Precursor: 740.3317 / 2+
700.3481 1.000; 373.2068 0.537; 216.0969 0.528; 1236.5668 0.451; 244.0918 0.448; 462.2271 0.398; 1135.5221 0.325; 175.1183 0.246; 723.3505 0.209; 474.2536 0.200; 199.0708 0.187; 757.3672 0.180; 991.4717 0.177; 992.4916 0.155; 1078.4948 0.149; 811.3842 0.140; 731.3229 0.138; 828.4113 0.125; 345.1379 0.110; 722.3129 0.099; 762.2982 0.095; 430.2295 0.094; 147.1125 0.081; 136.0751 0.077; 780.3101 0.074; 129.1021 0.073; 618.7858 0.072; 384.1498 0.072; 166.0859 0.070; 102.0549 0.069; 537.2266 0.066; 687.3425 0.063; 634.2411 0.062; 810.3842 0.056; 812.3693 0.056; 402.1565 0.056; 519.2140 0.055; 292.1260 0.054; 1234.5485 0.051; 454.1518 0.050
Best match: [Carbamidomethyl]-GETGSYQPETPEK
Confidence in the match: 50%
Competing matches: GE[Carbamidomethyl]TGSYQPETPEK (confidence 20%)
Peak assignments (top candidate): 102.0549 -> imm(E), 129.1021 -> y1-H2O+, 136.0751 -> imm(Y), 147.1125 -> y1+, 216.0969 -> a2+, 244.0918 -> b2+, 292.1260 -> internal-YQ, 345.1379 -> b3+, 373.2068 -> y3+, 384.1498 -> b4-H2O+, 402.1565 -> b4+, 474.2536 -> y4+, 618.7858 -> y11++, 634.2411 -> b6-H2O+, 700.3481 -> y6+, 731.3229 -> parent-H2O++, 762.2982 -> b7-H2O+, 780.3101 -> b7+, 810.3842 -> y7-H2O+, 811.3842 -> y7-NH3+, 828.4113 -> y7+, 991.4717 -> y8+, 1078.4948 -> y9+, 1135.5221 -> y10+, 1236.5668 -> y11+

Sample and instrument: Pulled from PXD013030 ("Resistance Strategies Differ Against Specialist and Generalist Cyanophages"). The sample: organism: Synechococcus; treatment: cyanophage infection. Proteins were cut into peptides with trypsin. Instrument: Q Exactive, HCD.